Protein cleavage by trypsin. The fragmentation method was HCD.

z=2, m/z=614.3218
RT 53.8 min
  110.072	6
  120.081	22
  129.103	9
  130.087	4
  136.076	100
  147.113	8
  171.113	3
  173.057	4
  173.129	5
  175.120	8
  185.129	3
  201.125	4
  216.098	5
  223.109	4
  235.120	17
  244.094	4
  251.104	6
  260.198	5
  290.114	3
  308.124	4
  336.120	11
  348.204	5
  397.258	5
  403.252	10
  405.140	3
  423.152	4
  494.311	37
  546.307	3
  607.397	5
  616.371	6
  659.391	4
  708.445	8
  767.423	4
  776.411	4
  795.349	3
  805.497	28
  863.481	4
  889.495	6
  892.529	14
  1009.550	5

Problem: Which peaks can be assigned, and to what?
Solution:
ion	m/z
imm H	110.072
y1-H2O	129.103
y1-NH3	130.087
imm Y	136.076
y1	147.113
b2	173.057
YS-CO internal	223.109
PH internal	235.120
YS internal	251.104
y2	260.198
a3	308.124
b3	336.120
LPH internal	348.204
y3	397.258
y7++	403.252
b4-H2O	405.140
b4	423.152
y4	494.311
PTLPH internal	546.307
y5	607.397
PTLPHL internal	659.391
y6	708.445
y7	805.497
y8	892.529

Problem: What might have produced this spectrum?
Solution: DGYSPTLPHLK
Certainty: 0.99

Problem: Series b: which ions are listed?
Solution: b2, b3 and b4.